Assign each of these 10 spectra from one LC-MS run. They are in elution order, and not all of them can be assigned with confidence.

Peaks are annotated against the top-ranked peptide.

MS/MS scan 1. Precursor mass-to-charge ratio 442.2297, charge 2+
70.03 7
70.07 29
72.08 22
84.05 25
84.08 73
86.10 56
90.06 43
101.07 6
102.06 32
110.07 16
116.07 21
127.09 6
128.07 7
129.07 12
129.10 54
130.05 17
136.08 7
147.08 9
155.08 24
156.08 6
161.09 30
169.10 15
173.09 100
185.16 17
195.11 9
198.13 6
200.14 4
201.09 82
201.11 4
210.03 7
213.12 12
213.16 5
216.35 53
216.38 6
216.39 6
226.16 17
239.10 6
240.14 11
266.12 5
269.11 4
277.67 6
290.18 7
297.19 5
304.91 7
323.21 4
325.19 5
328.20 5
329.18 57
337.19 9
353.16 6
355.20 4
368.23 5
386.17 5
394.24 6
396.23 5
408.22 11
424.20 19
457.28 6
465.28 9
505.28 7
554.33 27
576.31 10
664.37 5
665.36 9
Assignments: y1 +A = 90.06, y2 +A = 161.09, y4 +PA = 329.18, y5 +K = 457.28, y6 +P = 554.33, y6²⁺ = 277.67, b2 +AE = 201.09, y7-H2O = 665.36, a2 = 173.09, internal PAA = 240.14, internal KPA = 297.19, internal PKP = 323.21, internal EPK-H2O = 337.19, internal EPK = 355.20, immonium P = 70.07, immonium E-H2O = 84.05, immonium K-NH3 = 84.08, immonium E = 102.06
Putative peptide: AEEPKPAAA
Match probability: 95%

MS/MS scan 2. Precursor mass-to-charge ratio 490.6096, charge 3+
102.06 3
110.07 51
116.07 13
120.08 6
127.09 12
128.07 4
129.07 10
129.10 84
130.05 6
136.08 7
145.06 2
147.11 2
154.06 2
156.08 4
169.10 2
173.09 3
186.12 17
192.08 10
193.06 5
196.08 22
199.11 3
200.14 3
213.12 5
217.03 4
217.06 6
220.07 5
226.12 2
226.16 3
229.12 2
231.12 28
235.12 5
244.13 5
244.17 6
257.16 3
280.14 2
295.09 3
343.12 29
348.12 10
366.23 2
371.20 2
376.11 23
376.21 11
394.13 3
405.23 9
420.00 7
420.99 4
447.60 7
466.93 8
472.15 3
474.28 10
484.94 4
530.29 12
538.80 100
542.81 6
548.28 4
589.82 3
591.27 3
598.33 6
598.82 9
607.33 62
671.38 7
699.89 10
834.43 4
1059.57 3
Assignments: y3²⁺ +RFE = 226.12, y4 +P = 548.28, y8²⁺ = 538.80, y9²⁺ +H = 607.33, y9³⁺ = 405.23, y10²⁺ +K = 671.38, y11²⁺ +G = 699.89, y11³⁺ = 466.93, b2 +AG = 129.07, b3 +K = 257.16, y1-H2O = 130.05, y6-NH3 = 834.43, y8-NH3 = 1059.57, y8-NH3²⁺ = 530.29, y9-H2O²⁺ = 598.33, y9-NH3²⁺ = 598.82, b4-H2O = 376.21, prec-NH3³⁺ = 484.94, internal GK = 186.12, internal PK = 226.16, internal HP = 235.12, immonium E = 102.06, immonium H = 110.07, immonium F = 120.08
Putative peptide: AGKHPKFRPRFE
Match probability: 98%

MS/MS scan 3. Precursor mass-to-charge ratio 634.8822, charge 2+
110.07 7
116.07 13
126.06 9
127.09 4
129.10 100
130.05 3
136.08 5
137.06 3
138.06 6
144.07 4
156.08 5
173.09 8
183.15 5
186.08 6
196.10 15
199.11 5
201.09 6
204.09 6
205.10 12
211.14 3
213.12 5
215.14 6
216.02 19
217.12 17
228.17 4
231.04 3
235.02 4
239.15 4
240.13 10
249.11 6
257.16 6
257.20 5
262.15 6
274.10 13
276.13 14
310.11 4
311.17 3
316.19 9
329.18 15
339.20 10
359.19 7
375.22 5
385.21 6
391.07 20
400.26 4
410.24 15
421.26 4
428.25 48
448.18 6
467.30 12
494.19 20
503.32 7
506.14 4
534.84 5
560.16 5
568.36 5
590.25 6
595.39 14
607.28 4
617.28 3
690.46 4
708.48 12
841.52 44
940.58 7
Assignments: y3 +KLD = 375.22, y4 +K = 503.32, y7 +PLQ = 841.52, y7²⁺ = 421.26, y8 +V = 940.58, y9²⁺ +K = 534.84, b2 +AE = 201.09, b3 +K = 329.18, b4 +V = 428.25, b10²⁺ = 568.36, b3-H2O = 311.17, b4-H2O = 410.24, a2 = 173.09, a4 = 400.26, internal PLQ = 339.20, internal PLQK = 467.30, internal PLQKK = 595.39, internal PLQKKL = 708.48
Putative peptide: AEKVPLQKKLD
Match probability: 99%

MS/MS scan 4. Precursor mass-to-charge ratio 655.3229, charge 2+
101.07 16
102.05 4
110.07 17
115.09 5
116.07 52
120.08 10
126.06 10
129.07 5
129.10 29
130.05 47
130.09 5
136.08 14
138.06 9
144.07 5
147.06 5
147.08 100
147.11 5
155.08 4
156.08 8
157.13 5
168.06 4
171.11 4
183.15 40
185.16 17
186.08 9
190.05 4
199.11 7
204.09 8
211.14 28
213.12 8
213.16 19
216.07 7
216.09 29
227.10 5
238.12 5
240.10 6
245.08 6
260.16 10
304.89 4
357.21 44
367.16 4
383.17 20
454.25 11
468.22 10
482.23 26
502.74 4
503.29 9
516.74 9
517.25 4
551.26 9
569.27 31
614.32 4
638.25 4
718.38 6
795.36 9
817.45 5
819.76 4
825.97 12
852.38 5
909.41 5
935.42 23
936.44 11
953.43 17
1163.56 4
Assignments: y1 +Q = 147.08, y2 +I = 260.16, y3 +P = 357.21, b4 = 383.17, b5 +V = 482.23, b6 +S = 569.27, b8 +PE = 795.36, b9 +G = 852.38, b10 +T = 953.43, b12 +PI = 1163.56, y1-H2O = 129.07, y1-NH3 = 130.05, b6-H2O = 551.26, b10-H2O = 935.42, b10-H2O²⁺ = 468.22, b11-H2O²⁺ = 516.74, internal TP-CO = 171.11, internal PI-CO = 183.15, internal TP = 199.11, internal PI = 211.14, internal PE = 227.10, immonium Q = 101.07, immonium E = 102.05, immonium H = 110.07
Putative peptide: ASSHVSPEGTPIQ
Match probability: 99%

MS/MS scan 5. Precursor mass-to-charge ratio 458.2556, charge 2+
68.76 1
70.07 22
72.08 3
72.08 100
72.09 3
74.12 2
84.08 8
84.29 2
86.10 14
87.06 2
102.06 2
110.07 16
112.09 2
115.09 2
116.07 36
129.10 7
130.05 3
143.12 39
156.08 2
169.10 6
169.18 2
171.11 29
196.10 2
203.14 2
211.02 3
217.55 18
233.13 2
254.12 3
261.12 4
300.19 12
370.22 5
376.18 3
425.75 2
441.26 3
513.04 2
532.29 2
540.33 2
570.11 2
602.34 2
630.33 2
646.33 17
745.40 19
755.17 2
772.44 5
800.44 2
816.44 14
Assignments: y1 +P = 116.07, y3 +PY = 376.18, y4 +R = 532.29, y5 +N = 646.33, y6 +V = 745.40, y7 +A = 816.44, b2 +VA = 171.11, b7 = 800.44, y2-H2O = 261.12, a2 = 143.12, a7 = 772.44, internal VNR = 370.22, internal AVNR = 441.26, immonium P = 70.07, immonium V = 72.08, immonium N = 87.06, immonium R-NH3 = 112.09
Putative peptide: VAVNRPYP
Match probability: 98%

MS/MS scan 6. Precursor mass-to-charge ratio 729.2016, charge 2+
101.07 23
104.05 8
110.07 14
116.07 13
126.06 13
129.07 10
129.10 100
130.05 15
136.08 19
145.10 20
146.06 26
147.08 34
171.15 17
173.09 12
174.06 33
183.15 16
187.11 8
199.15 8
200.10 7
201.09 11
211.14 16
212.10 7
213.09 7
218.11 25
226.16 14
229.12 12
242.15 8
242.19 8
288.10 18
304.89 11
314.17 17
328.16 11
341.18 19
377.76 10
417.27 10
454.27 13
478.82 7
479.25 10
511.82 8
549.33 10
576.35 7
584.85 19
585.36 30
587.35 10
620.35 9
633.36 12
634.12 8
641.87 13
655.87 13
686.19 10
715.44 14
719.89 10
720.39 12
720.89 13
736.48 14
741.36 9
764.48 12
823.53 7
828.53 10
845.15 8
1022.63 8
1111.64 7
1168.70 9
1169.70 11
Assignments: no ion series assigned
Putative peptide: no peptide assigned

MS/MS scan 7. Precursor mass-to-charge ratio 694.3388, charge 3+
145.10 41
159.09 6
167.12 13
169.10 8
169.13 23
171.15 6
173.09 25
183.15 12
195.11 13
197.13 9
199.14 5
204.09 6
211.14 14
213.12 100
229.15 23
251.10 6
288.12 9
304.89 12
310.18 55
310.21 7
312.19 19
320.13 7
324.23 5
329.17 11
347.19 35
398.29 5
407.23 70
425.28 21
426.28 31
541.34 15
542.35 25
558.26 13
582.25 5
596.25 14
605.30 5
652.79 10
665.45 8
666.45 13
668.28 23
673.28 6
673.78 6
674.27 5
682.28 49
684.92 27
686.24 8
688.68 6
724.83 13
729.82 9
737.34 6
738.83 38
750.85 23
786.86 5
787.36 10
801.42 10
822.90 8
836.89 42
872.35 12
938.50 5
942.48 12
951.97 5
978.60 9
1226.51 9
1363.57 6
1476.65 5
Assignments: y3 +PPV = 312.19, b2 +TA = 173.09, b3 +D = 288.12, b8 = 872.35, b12 = 1226.51, b13 +H = 1363.57, b13²⁺ = 682.28, b14 +L = 1476.65, b14²⁺ = 738.83, b15²⁺ +P = 787.36, b16²⁺ +V = 836.89, y2-H2O = 197.13, b13-H2O²⁺ = 673.28, b13-NH3²⁺ = 673.78, b14-H2O²⁺ = 729.82, a2 = 145.10, internal LPV = 310.21, internal PEGAHL = 605.30
Putative peptide: TADENGFHPEGAHLPVPPPV
Match probability: 90%

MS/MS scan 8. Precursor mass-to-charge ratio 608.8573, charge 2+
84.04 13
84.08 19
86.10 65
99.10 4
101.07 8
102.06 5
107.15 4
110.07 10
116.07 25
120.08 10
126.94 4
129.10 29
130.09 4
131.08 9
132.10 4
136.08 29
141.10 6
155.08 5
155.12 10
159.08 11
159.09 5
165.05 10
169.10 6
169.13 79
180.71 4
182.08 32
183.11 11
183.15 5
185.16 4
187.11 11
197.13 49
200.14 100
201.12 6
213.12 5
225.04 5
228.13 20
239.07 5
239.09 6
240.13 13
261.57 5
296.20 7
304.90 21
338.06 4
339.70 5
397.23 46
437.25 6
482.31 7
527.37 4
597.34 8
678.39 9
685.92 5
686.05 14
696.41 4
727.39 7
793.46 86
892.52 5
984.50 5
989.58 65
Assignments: y1 +P = 116.07, y4 +RPI = 482.31, y5 +D = 597.34, y6 +V = 696.41, y7 +P = 793.46, y7²⁺ = 397.23, y8 +V = 892.52, y9 +P = 989.58, b2 +NI = 228.13, y6-H2O = 678.39, y6-H2O²⁺ = 339.70, b8-H2O²⁺ = 437.25, a2 = 200.14, internal PV-CO = 169.13, internal PV = 197.13, internal VPV = 296.20, immonium L/I = 86.10
Putative peptide: NIPVPVDRPIP
Match probability: 99%

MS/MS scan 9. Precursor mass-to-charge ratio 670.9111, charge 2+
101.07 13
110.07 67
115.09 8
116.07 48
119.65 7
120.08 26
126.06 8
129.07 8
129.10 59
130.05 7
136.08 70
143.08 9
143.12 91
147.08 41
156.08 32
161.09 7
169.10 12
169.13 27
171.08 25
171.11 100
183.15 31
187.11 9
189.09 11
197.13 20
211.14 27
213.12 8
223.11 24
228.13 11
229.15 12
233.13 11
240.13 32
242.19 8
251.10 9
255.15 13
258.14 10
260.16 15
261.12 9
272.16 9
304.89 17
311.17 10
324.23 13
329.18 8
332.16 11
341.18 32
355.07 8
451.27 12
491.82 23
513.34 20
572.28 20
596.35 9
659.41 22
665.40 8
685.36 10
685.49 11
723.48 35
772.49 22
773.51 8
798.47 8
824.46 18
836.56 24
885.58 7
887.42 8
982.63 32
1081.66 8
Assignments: y2 +GA = 147.08, y3 +I = 260.16, y7 = 659.41, y8 +I = 772.49, y9 +I = 885.58, y10 +P = 982.63, y10²⁺ = 491.82, b2 +AV = 171.11, b3 +S = 258.14, b11 = 1081.66, y2-H2O = 129.07, b3-H2O = 240.13, b4-H2O = 341.18, a2 = 143.12, internal TGI = 272.16, internal PII = 324.23
Putative peptide: AVSTPIIKTGIIGA
Match probability: 99%

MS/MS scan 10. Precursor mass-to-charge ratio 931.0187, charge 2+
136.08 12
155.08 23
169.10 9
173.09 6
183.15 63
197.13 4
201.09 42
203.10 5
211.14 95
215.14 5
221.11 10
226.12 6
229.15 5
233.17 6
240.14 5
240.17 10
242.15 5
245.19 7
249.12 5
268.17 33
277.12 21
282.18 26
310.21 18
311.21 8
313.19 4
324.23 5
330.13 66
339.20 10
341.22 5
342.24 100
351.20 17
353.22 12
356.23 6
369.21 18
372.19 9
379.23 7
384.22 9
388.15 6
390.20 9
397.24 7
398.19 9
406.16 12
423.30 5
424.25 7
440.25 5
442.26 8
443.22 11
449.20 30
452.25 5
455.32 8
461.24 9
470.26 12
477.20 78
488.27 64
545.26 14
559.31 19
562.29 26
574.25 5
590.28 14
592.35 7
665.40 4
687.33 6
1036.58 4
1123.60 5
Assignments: y2 +TT = 221.11, y5 +PGL = 488.27, y6 +A = 559.31, b3 +VLP = 310.21, b4 +L = 423.30, y2-H2O = 203.10, y5-H2O = 470.26, immonium Y = 136.08
Putative peptide: VLPLVSSYSSLGVAPGLTT
Match probability: 90%

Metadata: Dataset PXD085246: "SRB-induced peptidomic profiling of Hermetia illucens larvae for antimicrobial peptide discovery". Sample origin: Hermetia illucens. Sample details: material: whole larvae; time: fifth-instar larvae, 24 h after challenge; treatment: untreated control; extract: 8 M urea lysate, ultrafiltration filtrate (peptides). Digestion: none; peptides measured without protease treatment. The measurements used Q Exactive HF-X as the mass spectrometer and HCD for fragmentation.